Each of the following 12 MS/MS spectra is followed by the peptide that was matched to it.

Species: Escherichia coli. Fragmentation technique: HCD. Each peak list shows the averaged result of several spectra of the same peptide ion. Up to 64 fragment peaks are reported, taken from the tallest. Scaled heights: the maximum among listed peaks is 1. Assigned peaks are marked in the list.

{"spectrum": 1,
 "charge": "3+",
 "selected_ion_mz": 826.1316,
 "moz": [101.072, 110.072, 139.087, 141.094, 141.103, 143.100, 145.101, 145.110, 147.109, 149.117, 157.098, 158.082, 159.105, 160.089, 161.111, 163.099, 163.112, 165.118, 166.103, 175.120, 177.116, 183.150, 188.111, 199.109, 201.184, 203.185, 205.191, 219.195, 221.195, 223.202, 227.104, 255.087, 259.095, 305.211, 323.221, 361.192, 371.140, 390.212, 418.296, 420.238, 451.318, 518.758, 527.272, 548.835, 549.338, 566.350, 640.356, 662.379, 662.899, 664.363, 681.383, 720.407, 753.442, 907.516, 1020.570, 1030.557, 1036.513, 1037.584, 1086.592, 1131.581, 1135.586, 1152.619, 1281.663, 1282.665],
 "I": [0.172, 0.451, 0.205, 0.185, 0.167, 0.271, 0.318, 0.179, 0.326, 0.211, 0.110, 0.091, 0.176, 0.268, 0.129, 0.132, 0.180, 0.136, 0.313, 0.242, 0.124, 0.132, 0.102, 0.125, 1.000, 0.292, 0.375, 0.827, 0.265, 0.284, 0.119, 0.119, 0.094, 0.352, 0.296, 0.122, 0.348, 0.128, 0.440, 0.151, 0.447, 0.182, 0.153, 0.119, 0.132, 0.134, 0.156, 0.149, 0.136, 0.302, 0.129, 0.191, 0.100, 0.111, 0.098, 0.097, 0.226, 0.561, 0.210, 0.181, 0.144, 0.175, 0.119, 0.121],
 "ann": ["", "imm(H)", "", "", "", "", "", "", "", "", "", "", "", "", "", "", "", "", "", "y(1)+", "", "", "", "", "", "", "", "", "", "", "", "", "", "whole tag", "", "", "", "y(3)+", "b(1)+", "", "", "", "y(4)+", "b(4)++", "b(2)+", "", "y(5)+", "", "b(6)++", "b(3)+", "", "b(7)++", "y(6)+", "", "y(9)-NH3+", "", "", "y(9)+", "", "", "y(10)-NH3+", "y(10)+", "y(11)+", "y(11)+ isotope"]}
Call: (itraq8)-LMDK(itraq8)VEN(deam)GNIILHTNR
Chance of being right: 99%
Matched intensity: 29% | Organism: Escherichia coli | Order taken from the database: G8-I10, T14-N15

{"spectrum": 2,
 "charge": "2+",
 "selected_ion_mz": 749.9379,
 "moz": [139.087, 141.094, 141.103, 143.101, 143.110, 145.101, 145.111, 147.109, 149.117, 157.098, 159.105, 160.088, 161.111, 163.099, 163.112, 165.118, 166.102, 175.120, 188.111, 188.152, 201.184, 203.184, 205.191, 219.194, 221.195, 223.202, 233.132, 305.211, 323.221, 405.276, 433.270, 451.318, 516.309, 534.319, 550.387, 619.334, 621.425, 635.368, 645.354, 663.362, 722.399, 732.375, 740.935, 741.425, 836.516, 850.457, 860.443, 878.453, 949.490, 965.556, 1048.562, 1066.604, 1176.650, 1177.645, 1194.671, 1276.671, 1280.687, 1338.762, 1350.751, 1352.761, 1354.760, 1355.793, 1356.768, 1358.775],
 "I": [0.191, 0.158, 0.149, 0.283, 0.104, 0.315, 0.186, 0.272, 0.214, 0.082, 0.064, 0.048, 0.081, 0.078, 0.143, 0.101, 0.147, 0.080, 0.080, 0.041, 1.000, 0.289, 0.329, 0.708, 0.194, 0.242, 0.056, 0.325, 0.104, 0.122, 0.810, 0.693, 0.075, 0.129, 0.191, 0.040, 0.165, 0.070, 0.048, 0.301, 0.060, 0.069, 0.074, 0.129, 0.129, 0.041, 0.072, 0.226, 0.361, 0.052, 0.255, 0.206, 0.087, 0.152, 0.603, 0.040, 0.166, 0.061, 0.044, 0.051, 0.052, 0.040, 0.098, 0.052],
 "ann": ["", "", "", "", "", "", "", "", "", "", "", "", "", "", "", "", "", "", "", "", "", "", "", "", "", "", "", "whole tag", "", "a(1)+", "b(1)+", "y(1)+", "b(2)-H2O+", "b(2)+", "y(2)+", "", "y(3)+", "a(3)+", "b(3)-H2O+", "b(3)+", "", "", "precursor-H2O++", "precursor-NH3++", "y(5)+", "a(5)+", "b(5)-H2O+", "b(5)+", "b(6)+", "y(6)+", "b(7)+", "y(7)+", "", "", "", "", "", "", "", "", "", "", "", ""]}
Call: (itraq8)-QTESQAVK(itraq8)
Chance of being right: 99%
Matched intensity: 38% | Order taken from the database: S4-Q5

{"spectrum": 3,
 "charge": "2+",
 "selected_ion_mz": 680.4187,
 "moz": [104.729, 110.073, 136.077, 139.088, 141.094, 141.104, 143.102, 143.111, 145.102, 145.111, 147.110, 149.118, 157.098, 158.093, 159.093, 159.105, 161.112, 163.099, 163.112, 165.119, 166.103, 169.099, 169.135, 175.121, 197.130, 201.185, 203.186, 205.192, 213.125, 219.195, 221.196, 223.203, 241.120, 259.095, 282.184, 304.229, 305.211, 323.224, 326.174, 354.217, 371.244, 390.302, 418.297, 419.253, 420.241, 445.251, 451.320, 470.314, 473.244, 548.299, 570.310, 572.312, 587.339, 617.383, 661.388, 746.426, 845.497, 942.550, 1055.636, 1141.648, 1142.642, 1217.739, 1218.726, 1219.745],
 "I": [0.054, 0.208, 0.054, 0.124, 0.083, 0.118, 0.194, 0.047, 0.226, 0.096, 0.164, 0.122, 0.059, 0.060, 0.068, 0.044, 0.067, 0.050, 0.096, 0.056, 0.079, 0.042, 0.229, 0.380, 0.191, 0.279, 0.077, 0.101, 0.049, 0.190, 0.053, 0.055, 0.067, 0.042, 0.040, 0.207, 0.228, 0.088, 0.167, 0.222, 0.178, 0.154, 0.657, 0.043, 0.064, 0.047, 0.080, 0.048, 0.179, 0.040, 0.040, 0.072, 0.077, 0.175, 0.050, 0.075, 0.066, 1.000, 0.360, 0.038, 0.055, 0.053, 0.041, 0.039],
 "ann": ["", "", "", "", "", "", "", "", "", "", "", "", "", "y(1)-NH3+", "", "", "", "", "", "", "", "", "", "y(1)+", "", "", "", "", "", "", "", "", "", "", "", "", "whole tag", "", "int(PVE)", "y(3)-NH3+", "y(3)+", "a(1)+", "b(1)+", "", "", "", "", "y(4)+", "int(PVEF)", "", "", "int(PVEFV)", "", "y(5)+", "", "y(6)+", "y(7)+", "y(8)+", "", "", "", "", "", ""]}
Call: (itraq8)-LPVEFVPVR
Chance of being right: 99%
Matched intensity: 44% | Organism: Escherichia coli | Order taken from the database: P7-V8

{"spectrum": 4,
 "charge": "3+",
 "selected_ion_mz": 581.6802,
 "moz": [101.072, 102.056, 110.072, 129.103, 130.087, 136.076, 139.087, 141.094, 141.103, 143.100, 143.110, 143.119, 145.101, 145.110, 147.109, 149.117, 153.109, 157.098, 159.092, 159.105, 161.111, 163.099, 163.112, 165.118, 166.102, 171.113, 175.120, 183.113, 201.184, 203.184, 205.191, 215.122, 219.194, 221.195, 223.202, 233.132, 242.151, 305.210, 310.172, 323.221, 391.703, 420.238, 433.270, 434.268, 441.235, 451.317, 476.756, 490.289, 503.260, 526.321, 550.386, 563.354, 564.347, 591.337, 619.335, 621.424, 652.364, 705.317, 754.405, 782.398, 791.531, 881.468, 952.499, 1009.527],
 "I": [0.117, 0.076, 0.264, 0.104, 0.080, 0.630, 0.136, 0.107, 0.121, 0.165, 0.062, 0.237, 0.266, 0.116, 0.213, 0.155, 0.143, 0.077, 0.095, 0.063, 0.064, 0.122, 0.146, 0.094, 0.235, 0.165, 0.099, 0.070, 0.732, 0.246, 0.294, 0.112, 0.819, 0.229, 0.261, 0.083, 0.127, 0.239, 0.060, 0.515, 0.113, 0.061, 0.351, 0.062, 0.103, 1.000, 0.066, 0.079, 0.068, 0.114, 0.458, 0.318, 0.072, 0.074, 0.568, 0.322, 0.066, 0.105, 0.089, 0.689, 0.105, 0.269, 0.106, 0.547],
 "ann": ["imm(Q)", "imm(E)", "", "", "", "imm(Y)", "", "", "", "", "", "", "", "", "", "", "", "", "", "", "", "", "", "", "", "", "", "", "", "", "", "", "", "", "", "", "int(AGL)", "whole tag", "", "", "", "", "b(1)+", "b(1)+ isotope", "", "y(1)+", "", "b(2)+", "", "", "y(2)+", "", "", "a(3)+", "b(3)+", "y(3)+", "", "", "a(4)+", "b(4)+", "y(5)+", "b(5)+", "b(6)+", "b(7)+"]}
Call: (itraq8)-QGEYVAGLAVK(itraq8)
Chance of being right: 99%
Matched intensity: 43% | Organism: Escherichia coli | Order taken from the database: none

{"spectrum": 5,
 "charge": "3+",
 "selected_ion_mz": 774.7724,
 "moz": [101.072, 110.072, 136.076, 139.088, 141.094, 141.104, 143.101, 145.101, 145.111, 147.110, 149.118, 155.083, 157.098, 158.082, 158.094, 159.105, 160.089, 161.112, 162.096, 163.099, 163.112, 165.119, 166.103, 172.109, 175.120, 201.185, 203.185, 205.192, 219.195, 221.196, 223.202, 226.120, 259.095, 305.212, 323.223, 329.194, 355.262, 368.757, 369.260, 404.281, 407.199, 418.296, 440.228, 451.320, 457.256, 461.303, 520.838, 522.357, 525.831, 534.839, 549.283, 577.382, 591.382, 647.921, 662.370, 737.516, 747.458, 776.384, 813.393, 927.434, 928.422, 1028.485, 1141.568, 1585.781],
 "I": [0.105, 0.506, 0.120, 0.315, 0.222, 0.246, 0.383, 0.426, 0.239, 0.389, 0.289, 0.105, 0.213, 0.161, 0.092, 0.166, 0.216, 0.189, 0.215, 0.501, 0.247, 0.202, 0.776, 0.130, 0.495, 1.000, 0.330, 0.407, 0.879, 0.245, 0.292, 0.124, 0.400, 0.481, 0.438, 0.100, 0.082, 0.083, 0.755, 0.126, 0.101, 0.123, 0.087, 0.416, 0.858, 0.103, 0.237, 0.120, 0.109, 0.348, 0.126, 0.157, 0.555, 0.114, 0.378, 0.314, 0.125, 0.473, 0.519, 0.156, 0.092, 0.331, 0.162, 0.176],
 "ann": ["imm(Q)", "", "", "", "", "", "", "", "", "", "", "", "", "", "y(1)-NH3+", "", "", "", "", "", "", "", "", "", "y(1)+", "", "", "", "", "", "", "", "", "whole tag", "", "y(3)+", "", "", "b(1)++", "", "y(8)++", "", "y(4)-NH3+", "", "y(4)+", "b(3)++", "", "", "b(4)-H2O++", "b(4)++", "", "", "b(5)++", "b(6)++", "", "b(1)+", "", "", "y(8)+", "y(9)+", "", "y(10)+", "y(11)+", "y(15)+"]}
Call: (itraq8)-K(itraq8)PSFLITNPGSN(deam)QGPR
Chance of being right: 99%
Matched intensity: 32% | Organism: Escherichia coli | Order taken from the database: P2-S3, P9-N12, G14-P15

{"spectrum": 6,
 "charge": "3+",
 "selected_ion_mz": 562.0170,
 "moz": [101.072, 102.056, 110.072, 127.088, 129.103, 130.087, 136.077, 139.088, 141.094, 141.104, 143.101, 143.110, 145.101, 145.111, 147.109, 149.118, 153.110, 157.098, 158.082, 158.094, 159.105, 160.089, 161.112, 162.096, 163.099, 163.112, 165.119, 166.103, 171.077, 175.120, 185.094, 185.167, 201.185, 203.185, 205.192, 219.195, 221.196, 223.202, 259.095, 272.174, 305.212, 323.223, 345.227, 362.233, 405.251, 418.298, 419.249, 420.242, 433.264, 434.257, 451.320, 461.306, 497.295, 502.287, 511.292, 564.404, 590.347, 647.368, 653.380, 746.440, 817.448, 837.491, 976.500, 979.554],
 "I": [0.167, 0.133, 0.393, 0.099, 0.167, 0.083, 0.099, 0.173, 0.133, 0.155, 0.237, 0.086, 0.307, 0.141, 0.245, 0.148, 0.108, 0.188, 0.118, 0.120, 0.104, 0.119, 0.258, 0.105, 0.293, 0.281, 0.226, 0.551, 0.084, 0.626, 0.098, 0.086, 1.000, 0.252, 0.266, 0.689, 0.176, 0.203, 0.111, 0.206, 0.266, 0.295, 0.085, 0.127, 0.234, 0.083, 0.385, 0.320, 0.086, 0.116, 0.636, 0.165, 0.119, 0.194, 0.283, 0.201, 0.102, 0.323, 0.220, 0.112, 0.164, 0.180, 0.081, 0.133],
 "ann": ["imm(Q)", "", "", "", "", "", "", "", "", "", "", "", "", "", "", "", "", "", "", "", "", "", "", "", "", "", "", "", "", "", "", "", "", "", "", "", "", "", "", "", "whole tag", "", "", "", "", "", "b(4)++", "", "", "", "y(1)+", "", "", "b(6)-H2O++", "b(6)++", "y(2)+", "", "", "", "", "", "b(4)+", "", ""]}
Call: (itraq8)-RTFQPSVLK(itraq8)
Chance of being right: 90%
Matched intensity: 17% | Organism: Escherichia coli | Order taken from the database: R1-Q4, P5-S6

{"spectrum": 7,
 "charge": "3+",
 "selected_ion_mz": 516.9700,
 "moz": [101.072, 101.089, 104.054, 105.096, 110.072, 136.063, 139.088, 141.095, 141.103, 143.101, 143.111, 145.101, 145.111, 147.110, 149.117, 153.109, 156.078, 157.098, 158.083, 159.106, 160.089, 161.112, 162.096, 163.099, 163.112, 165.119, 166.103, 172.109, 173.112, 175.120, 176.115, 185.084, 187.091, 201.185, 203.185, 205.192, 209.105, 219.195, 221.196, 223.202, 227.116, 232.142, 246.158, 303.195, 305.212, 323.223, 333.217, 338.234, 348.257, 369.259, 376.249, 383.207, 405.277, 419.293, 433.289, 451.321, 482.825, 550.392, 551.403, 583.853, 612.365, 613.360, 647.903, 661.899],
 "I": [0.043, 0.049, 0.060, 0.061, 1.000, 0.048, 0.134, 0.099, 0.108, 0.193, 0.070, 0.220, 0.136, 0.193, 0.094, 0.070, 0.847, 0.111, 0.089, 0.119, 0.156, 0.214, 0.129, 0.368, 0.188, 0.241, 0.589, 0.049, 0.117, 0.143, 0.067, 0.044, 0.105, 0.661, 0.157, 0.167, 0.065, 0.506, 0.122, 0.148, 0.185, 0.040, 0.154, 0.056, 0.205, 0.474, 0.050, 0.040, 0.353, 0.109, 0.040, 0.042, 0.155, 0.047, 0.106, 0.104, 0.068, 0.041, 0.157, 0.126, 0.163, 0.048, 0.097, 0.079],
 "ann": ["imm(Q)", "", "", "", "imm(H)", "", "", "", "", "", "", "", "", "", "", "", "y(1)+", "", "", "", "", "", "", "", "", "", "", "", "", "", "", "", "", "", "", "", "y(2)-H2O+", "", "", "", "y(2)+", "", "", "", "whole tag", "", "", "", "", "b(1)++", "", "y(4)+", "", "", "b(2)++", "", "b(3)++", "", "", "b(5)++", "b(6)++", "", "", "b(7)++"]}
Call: (itraq8)-K(itraq8)QVSDGVAH
Chance of being right: 99%
Matched intensity: 28% | Organism: Escherichia coli | Order taken from the database: S4-D5

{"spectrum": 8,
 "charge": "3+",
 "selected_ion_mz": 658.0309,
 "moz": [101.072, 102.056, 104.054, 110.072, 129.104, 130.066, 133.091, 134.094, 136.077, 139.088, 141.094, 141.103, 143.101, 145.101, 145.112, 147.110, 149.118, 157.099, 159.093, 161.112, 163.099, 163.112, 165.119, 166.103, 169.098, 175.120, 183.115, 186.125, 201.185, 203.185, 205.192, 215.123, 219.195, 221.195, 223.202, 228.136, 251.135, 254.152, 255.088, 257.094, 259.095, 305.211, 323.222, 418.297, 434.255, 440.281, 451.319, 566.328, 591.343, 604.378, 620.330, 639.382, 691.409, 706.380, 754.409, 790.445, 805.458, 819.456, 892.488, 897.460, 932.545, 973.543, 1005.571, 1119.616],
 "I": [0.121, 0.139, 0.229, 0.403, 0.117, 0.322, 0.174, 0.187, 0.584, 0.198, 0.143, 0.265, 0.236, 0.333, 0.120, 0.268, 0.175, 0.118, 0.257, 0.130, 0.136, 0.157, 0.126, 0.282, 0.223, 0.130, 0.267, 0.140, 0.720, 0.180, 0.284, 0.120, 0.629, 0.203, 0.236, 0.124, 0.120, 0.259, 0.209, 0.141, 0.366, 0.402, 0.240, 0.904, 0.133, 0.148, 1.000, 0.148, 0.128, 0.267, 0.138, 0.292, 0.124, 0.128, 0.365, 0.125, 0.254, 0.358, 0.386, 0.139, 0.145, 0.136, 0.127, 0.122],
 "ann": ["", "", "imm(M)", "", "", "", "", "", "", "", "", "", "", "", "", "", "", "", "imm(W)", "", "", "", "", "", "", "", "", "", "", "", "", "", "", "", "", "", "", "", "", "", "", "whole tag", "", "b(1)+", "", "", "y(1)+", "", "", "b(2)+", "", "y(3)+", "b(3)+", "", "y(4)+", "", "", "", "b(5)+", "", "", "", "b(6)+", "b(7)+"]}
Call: (itraq8)-LWSSNLNVDGMK(itraq8)
Chance of being right: 99%
Matched intensity: 28% | Organism: Escherichia coli | Order taken from the database: S4-N5, G10-M11

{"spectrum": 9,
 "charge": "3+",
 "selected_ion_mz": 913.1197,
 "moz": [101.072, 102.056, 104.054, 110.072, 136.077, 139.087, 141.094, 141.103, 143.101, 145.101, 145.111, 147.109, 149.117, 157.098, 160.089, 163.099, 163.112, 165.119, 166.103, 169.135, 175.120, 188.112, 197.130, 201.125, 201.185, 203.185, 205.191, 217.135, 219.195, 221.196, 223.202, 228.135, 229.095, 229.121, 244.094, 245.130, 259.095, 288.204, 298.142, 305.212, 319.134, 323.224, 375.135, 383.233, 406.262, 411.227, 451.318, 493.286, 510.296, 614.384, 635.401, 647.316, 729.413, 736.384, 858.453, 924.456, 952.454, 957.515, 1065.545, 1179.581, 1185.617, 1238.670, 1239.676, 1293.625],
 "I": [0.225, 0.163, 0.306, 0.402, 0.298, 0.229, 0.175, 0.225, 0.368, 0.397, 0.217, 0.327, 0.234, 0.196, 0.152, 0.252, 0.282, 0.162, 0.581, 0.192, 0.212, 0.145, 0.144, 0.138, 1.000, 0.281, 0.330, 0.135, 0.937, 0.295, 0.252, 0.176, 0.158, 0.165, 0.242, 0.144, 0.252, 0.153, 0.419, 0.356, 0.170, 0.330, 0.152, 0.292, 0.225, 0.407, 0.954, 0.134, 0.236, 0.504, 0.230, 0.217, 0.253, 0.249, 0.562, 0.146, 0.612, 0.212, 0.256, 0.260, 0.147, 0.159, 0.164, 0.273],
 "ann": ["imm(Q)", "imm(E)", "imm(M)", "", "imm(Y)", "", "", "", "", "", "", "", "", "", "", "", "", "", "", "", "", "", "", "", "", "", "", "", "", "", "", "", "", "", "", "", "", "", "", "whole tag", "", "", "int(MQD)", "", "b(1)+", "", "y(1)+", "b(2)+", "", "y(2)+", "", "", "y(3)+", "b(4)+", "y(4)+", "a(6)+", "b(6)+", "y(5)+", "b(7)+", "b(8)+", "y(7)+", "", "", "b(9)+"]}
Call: (itraq8)-TSQN(deam)SELNNMQDLVEDYK(itraq8)
Chance of being right: 99%
Matched intensity: 34% | Order taken from the database: Q3-N4, S5-E6, M10-Q11, D12-L13

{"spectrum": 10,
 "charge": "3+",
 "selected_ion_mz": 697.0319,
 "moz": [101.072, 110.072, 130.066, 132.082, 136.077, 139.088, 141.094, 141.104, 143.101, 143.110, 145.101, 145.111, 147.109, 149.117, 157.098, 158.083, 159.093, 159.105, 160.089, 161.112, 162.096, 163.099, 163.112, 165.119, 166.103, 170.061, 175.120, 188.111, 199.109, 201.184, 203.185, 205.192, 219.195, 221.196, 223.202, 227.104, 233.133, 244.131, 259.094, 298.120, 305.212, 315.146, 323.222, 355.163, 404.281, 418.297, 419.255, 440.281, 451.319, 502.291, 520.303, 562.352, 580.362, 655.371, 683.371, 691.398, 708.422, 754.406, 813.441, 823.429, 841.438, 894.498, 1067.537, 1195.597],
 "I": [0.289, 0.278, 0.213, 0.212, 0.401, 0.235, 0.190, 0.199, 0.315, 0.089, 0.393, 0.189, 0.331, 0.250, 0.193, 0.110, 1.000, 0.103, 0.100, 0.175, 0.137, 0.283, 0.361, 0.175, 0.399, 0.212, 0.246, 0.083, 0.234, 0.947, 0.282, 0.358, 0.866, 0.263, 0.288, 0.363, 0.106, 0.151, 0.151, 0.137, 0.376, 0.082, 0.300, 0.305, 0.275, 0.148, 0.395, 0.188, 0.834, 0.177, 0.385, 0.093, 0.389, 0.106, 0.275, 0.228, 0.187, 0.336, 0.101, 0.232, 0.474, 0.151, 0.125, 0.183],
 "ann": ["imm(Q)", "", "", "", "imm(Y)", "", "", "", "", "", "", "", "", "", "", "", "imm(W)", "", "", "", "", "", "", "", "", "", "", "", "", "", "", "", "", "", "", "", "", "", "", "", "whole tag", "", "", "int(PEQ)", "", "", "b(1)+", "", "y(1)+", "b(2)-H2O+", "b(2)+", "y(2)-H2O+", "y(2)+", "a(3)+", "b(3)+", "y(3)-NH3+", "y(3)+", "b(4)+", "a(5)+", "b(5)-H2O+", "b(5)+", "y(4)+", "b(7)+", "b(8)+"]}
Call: (itraq8)-NTYASPEQWQEK(itraq8)
Chance of being right: 99%
Matched intensity: 40% | Organism: Escherichia coli | Order taken from the database: P6-E7

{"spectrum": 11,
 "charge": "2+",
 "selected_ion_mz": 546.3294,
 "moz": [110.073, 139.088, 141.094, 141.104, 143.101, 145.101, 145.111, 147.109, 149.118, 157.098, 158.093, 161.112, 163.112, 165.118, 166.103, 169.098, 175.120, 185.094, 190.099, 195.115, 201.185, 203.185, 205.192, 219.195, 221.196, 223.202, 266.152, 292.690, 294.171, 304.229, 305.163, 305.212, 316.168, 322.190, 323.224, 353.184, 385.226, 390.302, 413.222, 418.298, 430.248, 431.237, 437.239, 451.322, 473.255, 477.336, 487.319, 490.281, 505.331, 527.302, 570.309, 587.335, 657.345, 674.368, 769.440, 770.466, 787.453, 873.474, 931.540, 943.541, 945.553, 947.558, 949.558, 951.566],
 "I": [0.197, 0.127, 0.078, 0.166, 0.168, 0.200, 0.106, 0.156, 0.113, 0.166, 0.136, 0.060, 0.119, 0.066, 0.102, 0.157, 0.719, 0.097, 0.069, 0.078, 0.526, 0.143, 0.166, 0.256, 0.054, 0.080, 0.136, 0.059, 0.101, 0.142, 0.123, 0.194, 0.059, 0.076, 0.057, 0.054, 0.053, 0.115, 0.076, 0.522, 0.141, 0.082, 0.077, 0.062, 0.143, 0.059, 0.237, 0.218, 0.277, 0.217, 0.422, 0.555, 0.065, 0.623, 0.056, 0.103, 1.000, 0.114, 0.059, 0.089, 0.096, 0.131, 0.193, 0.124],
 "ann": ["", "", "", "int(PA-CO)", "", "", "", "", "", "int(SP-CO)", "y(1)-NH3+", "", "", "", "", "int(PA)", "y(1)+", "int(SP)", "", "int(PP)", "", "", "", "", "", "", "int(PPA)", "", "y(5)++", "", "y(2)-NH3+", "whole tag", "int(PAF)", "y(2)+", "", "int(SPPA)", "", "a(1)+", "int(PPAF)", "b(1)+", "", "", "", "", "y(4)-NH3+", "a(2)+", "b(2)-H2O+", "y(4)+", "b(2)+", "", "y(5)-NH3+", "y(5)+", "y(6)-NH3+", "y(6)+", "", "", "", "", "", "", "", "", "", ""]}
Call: (itraq8)-LSPPAFR
Chance of being right: 99%
Matched intensity: 50% | Organism: Escherichia coli | Order taken from the database: P4-A5

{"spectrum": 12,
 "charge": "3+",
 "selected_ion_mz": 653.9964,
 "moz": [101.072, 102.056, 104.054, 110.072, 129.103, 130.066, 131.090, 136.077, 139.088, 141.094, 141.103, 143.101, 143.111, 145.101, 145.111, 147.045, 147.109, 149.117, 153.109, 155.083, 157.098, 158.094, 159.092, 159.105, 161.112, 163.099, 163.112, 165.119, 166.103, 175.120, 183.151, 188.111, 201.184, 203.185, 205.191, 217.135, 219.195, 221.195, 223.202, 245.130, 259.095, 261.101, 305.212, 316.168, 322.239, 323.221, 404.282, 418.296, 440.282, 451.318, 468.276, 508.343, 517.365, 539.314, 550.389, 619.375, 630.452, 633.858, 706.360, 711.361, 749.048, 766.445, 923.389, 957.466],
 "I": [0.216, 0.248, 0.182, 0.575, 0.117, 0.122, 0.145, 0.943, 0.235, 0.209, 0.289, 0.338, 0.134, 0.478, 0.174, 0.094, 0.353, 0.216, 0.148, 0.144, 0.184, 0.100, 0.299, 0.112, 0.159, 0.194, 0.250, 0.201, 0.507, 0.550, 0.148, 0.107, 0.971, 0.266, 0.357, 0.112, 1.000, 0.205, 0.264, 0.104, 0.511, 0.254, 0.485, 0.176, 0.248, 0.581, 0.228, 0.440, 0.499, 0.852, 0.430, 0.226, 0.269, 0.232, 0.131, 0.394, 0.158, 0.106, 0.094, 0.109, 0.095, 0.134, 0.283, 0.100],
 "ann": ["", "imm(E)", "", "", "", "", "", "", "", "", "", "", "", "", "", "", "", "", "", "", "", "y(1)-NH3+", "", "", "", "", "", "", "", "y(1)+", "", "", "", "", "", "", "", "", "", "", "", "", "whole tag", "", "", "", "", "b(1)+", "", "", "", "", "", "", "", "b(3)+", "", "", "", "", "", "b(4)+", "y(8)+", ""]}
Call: (itraq8)-LSNFASLGSEC(cam)TVDR
Chance of being right: 90%
Matched intensity: 14% | Organism: Escherichia coli | Order taken from the database: S2-N3, A5-L7, G8-D14